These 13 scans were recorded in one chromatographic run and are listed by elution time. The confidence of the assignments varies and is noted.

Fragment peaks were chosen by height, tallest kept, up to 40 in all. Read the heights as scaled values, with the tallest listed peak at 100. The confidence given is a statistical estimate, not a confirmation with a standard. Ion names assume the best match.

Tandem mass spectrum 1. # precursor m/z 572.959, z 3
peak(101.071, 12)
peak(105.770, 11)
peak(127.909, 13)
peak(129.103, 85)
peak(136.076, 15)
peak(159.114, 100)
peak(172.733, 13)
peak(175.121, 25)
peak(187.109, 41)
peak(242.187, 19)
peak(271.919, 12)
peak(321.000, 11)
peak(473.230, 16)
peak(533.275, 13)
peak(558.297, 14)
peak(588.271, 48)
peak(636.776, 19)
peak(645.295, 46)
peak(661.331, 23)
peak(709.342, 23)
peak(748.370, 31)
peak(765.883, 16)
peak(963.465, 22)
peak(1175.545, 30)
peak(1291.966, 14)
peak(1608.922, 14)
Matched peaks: 175.12 (y1 +R); 533.28 (y4 +DKD); 661.33 (y5 +Q); 748.37 (y6 +S); 963.47 (y8 +SQ); 1175.55 (y10 +PD); 588.27 (y10^2+); 645.30 (y11^2+ +N); 709.34 (y12^2+ +K); 765.88 (y13^2+ +L); 187.11 (b2 +SV); 473.23 (y8-18^2+); 636.78 (y11-17^2+); 159.11 (a2); 242.19 (internal LK); 101.07 (immonium Q)
Rank 1: SVLKNPDSQSQDKDR
Match confidence: very strong
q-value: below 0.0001
Protein's organism: Saccharomyces cerevisiae

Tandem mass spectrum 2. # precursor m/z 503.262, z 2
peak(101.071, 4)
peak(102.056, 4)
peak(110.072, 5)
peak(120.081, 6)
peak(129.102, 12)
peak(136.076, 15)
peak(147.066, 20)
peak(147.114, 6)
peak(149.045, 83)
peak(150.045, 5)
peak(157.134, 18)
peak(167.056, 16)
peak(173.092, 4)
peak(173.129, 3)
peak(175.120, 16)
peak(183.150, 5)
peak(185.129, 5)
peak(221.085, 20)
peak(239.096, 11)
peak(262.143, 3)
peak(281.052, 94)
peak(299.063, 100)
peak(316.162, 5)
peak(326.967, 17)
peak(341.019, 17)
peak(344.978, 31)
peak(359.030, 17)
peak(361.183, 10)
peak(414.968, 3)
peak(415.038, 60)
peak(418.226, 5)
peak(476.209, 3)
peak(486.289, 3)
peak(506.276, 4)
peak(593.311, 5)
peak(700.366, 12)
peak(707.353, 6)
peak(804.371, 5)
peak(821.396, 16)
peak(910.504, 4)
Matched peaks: 175.12 (y1 +R); 506.28 (y4 +MLS); 593.31 (y5 +S); 707.35 (y6 +N); 821.40 (y7 +N); 185.13 (b2 +AL); 804.37 (y7-17); 157.13 (a2)
Rank 1: ALNNSMLSR
Match confidence: strong
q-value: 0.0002
Protein's organism: Saccharomyces cerevisiae

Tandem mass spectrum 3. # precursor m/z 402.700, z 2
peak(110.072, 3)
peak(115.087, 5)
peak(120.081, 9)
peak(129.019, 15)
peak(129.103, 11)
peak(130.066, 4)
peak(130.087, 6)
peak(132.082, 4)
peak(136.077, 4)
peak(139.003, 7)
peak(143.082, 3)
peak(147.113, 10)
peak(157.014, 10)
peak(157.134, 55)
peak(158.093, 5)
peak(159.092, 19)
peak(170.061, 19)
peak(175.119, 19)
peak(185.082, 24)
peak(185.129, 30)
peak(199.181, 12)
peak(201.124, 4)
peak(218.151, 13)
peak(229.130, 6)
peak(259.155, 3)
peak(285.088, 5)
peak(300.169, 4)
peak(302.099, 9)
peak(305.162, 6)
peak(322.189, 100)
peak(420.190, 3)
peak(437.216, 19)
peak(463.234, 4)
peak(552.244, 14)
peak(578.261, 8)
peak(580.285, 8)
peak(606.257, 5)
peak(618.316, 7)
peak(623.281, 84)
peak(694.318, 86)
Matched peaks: 147.11 (y1 +K); 218.15 (y2 +A); 618.32 (y6); 129.10 (y1-18); 130.09 (y1-17); 201.12 (y2-17); 159.09 (immonium W)
Rank 1: WDVADAK
Match confidence: strong
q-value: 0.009
Protein's organism: Saccharomyces cerevisiae

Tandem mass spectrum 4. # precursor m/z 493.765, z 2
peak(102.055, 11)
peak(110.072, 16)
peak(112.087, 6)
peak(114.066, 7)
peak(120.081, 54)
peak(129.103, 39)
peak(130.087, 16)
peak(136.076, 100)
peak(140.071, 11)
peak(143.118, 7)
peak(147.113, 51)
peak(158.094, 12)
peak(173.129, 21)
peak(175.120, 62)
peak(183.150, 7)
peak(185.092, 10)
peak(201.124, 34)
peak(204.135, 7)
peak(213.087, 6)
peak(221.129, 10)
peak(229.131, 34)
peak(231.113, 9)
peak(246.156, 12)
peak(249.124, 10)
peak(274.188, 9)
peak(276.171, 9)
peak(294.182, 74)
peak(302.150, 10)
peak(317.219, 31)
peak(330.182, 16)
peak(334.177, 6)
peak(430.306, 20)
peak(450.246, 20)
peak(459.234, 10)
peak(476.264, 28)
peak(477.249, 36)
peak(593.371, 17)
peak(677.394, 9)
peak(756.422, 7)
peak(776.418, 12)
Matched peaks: 147.11 (y1 +K); 317.22 (y3 +GL); 430.31 (y4 +I); 593.37 (y5 +Y); 756.42 (y6 +Y); 129.10 (y1-18); 130.09 (y1-17); 213.09 (b2-18); 102.06 (a1); 334.18 (internal YIG); 136.08 (immonium Y)
Rank 1: ETYYIGLK
Match confidence: very strong
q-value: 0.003
Protein's organism: Saccharomyces cerevisiae

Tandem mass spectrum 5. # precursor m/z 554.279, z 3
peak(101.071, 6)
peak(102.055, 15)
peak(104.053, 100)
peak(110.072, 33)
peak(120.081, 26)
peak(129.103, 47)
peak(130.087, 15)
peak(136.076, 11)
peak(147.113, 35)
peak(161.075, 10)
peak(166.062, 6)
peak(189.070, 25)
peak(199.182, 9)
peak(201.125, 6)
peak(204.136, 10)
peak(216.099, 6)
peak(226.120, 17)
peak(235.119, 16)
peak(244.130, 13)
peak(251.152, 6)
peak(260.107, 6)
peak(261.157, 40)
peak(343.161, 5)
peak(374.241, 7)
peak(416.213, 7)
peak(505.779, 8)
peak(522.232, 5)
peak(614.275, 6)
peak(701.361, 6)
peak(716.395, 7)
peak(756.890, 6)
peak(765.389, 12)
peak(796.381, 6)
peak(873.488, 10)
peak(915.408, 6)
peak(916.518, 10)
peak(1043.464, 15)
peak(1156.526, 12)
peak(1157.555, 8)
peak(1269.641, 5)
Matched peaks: 147.11 (y1 +K); 261.16 (y2 +N); 374.24 (y3 +I); 716.40 (y6 +NDL); 916.52 (y8 +TV); 701.36 (y12^2+); 765.39 (y14^2+ +GA); 189.07 (b2 +MG); 260.11 (b3 +A); 129.10 (y1-18); 130.09 (y1-17); 244.13 (y2-17); 161.08 (a2); 201.13 (internal TV); 216.10 (internal GAS); 343.16 (internal NDL); 104.05 (immonium M); 110.07 (immonium H); 120.08 (immonium F)
Rank 1: MGASFNHTVNDLINK
Match confidence: very strong
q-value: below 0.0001
Protein's organism: Saccharomyces cerevisiae

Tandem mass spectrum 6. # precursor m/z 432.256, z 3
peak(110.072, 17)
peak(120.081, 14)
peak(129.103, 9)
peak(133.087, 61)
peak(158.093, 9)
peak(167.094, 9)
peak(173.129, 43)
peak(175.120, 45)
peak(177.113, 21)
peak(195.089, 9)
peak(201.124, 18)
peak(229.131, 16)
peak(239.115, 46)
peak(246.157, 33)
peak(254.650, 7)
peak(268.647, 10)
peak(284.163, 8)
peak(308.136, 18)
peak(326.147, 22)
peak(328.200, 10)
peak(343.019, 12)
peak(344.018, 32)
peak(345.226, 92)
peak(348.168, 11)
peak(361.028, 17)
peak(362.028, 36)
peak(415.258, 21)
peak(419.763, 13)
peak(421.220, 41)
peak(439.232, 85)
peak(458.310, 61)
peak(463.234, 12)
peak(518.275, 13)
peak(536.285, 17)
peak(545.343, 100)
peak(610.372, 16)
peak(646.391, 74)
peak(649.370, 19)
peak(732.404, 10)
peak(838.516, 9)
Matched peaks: 175.12 (y1 +R); 246.16 (y2 +A); 345.23 (y3 +V); 458.31 (y4 +L); 545.34 (y5 +S); 646.39 (y6 +T); 239.12 (b2 +TH); 326.15 (b3 +S); 439.23 (b4 +L); 536.29 (b5 +P); 268.65 (b5^2+); 649.37 (b6 +L); 158.09 (y1-17); 229.13 (y2-17); 328.20 (y3-17); 838.52 (y8-18); 419.76 (y8-18^2+); 308.14 (b3-18); 421.22 (b4-18); 518.28 (b5-18); 732.40 (b7-18); 173.13 (internal SL-28); 201.12 (internal SL); 415.26 (internal LTSL); 110.07 (immonium H)
Rank 1: THSLPLTSLVAR
Match confidence: very strong
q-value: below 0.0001
Protein's organism: Saccharomyces cerevisiae

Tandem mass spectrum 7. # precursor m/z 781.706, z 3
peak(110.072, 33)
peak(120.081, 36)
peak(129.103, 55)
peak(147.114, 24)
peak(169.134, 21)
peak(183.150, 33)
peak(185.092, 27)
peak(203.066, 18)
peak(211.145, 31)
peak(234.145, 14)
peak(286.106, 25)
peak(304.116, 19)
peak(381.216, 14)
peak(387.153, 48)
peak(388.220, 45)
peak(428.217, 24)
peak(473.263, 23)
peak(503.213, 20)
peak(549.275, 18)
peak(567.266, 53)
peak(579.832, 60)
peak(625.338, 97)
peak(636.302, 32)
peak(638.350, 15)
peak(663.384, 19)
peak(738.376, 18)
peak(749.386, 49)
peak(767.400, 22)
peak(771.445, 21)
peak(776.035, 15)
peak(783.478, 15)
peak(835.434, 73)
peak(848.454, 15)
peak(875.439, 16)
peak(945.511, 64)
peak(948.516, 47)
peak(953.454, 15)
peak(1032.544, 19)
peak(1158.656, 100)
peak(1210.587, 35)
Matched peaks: 147.11 (y1 +K); 234.15 (y2 +S); 738.38 (y6); 875.44 (y7 +H); 129.10 (y1-18); 776.04 (precursor-17^3+); 110.07 (immonium H); 120.08 (immonium F)
Rank 1: HLM[+15.9949]ENSSM[+15.9949]IFFVHYNNLSK
Match confidence: weak
Probably mixed in: KSPDPIEGEQNDSPVLSSWEK (3+, m/z 781.38): 428.22 (b4); 636.30 (y5); 638.35 (b6); 749.39 (y6); 848.45 (y7); 953.45 (b9)

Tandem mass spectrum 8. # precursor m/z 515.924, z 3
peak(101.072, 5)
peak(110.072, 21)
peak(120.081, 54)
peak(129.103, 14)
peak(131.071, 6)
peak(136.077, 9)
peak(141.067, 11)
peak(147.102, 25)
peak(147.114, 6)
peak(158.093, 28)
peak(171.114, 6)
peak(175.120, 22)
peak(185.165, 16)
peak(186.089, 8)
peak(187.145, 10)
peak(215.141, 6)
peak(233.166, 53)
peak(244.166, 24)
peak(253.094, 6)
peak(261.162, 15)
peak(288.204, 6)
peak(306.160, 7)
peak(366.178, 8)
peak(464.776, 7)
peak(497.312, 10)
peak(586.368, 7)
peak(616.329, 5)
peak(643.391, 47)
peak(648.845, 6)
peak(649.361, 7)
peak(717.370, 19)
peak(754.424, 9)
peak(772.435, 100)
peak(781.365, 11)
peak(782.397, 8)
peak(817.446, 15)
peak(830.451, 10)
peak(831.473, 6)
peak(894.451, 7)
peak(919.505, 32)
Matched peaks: 175.12 (y1 +R); 306.16 (y2 +M); 781.37 (y6); 894.45 (y7 +I); 186.09 (b2 +NA); 616.33 (y5-64); 717.37 (y6-64); 158.09 (a2); 110.07 (immonium H)
Rank 1: NATLDHITNM[+15.9949]IMR
Match confidence: strong
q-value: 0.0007
Protein's organism: Saccharomyces cerevisiae

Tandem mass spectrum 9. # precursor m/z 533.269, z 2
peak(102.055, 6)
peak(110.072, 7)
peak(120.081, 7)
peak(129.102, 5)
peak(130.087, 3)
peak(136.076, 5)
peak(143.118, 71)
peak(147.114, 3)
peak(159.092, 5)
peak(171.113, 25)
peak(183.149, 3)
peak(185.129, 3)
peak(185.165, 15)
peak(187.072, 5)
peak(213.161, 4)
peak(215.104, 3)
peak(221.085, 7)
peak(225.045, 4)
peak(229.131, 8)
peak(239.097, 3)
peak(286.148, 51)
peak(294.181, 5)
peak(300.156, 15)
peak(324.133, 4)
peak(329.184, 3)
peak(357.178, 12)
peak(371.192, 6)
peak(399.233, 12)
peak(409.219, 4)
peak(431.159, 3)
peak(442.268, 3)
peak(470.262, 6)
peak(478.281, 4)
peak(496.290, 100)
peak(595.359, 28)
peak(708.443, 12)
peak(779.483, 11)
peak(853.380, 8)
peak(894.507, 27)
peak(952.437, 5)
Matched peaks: 147.11 (y1 +K); 294.18 (y2 +F); 853.38 (y6); 952.44 (y7 +V); 213.16 (b2 +IV); 129.10 (y1-18); 130.09 (y1-17); 185.17 (a2); 102.06 (immonium E); 120.08 (immonium F); 159.09 (immonium W)
Rank 1: IVEDWEFK
Match confidence: strong
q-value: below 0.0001
Protein's organism: Saccharomyces cerevisiae

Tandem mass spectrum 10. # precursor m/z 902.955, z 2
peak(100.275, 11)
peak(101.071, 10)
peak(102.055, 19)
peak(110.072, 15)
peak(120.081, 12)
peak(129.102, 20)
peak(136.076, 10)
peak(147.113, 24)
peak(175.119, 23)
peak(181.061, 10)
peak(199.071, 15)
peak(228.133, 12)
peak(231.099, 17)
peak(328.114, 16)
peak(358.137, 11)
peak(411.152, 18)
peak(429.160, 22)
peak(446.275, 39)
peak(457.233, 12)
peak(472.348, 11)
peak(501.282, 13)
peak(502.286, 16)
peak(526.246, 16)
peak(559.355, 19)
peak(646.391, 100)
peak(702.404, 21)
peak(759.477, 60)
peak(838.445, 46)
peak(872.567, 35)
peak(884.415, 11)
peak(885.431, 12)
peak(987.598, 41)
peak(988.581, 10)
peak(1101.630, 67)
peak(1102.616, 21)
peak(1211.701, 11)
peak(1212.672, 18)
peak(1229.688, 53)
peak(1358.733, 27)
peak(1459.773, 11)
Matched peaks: 175.12 (y1 +R); 446.28 (y4 +GTI); 559.36 (y5 +L); 646.39 (y6 +S); 759.48 (y7 +I); 872.57 (y8 +I); 987.60 (y9 +D); 1101.63 (y10 +N); 1229.69 (y11 +Q); 1358.73 (y12 +E); 1459.77 (y13 +T); 838.45 (y15^2+ +SE); 1212.67 (y11-17); 199.07 (b2-18); 328.11 (b3-18); 429.16 (b4-18); 102.06 (a1); 231.10 (internal ET); 358.14 (internal QND); 101.07 (immonium Q)
Rank 1: ESETEQNDIISLGTIR
Match confidence: very strong
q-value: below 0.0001
Protein's organism: Saccharomyces cerevisiae

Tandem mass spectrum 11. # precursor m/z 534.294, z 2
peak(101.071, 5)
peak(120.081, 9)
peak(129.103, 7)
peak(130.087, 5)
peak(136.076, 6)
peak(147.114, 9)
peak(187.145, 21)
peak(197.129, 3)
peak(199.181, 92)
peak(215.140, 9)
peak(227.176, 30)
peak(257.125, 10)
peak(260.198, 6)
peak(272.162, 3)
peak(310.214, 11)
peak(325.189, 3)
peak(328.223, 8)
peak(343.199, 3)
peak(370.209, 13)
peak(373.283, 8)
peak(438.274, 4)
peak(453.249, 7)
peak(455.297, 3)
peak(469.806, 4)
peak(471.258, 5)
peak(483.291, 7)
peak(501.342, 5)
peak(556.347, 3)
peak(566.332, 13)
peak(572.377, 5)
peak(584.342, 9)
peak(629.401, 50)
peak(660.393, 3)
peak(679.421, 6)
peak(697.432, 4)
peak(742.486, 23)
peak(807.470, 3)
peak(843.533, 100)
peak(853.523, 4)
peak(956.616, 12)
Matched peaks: 147.11 (y1 +K); 260.20 (y2 +L); 660.39 (y6); 807.47 (y7 +F); 129.10 (y1-18); 130.09 (y1-17); 120.08 (immonium F); 136.08 (immonium Y)
Rank 1: YPFTIGELK
Match confidence: strong
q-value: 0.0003
Protein's organism: Saccharomyces cerevisiae

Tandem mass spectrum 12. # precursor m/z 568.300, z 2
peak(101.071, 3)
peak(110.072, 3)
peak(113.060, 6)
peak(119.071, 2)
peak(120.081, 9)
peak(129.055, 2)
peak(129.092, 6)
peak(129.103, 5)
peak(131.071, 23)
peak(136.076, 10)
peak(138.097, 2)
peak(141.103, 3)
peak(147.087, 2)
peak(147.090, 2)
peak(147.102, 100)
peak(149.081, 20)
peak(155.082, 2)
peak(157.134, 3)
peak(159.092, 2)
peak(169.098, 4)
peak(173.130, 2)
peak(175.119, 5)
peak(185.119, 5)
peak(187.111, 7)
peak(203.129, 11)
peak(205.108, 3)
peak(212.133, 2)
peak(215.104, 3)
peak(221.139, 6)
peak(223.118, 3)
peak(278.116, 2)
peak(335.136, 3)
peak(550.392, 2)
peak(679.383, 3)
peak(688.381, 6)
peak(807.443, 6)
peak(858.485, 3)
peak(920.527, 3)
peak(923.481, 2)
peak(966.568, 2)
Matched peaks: 175.12 (y1 +R); 688.38 (y5); 858.49 (y7 +GI); 278.12 (b2 +YN); 335.14 (b3 +G); 136.08 (immonium Y); 159.09 (immonium W)
Rank 1: YNGIWDVIR
Match confidence: strong
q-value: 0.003
Protein's organism: Saccharomyces cerevisiae

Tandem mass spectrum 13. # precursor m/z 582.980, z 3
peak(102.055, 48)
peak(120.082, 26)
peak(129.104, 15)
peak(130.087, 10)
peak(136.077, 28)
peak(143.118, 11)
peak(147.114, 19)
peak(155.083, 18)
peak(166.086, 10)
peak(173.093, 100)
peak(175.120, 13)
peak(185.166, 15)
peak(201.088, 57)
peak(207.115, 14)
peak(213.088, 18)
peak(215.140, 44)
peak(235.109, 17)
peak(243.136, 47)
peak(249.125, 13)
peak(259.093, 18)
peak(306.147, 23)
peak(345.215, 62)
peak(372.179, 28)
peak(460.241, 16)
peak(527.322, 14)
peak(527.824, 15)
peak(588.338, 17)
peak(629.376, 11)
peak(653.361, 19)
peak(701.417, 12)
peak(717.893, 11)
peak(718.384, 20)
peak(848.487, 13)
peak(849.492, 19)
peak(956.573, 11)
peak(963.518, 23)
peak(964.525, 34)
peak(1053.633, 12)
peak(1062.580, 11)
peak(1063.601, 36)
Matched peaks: 147.11 (y1 +K); 345.22 (y3 +PT); 460.24 (y4 +D); 588.34 (y5 +K); 701.42 (y6 +L); 848.49 (y7 +F); 963.52 (y8 +D); 1062.58 (y9 +V); 201.09 (b2 +AE); 129.10 (y1-18); 130.09 (y1-17); 173.09 (a2); 372.18 (internal ELE); 102.06 (immonium E); 120.08 (immonium F)
Rank 1: AELEEIVDFLKDPTK
Match confidence: very strong
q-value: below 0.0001
Protein's organism: Saccharomyces cerevisiae

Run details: Sampled organism(s): Saccharomyces cerevisiae. The sample: material: mitochondria; genotype: wild type; method: Orbitrap Exploris 480, DDA positive mode. Digestion enzyme: trypsin. Fragmentation technique: HCD.